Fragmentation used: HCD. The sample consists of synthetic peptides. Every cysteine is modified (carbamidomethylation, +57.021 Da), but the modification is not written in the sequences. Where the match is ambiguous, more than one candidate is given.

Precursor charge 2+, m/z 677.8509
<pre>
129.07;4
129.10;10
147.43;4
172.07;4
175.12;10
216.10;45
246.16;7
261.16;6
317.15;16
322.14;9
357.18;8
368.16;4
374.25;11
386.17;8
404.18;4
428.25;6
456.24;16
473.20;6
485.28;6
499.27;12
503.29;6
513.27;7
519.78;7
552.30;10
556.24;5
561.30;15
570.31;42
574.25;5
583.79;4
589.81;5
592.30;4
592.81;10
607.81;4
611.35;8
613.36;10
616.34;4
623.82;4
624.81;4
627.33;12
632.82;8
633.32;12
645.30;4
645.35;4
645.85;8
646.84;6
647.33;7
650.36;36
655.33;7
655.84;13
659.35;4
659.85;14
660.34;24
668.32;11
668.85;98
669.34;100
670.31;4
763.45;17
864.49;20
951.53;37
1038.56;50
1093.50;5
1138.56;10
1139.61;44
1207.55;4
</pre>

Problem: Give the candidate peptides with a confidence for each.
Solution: {"TNTSSTIFEKAR": "almost certain, 99%"}

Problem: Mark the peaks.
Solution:
- 175.12: y_1
- 216.10: b_2
- 246.16: y_2
- 317.15: b_3
- 374.25: y_3
- 386.17: b_4-H2O
- 404.18: b_4
- 473.20: b_5-H2O
- 503.29: y_4
- 519.78: y_9²⁺
- 561.30: y_10-H2O²⁺
- 570.31: y_10²⁺
- 574.25: b_6-H2O
- 627.33: y_11²⁺
- 650.36: y_5
- 668.85: parent-H2O²⁺
- 669.34: parent-NH3²⁺
- 763.45: y_6
- 864.49: y_7
- 951.53: y_8
- 1038.56: y_9
- 1139.61: y_10

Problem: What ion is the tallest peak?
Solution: mz=669.34; ion=parent-NH3²⁺; description=the whole peptide after loss of ammonia